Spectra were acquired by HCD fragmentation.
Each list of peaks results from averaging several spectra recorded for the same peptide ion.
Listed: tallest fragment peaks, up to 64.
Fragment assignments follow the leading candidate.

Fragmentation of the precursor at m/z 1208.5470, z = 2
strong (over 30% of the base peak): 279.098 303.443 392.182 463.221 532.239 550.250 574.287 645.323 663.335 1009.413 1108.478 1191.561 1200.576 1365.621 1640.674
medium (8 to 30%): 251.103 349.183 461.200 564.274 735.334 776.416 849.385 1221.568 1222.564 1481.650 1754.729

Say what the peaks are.
y3 +SSR = 349.183; y5 +TN = 564.274; y7 +GN = 735.334; y8 +N = 849.385; y9 +C[Carbamidomethyl] = 1009.413; y11 +IV = 1221.568; y13 +GS = 1365.621; y15 +C[Carbamidomethyl]D = 1640.674; b2 +DY = 279.098; b3 +I = 392.182; b4 +A = 463.221; b5 +S = 550.250; b6 +L = 663.335; b7 +I = 776.416; b5-H2O = 532.239; b6-H2O = 645.323; a2 = 251.103; y11 13C = 1222.564

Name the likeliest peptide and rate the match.
DYIASLIC[Carbamidomethyl]DGSIVC[Carbamidomethyl]NGNTNSSR [secure]

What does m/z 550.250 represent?
What appears at m/z 550.250 is b5, namely the first 5 residues (DYIAS), charge 1+.

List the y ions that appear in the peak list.
y3, y5, y7, y8, y9, y11, y13 and y15.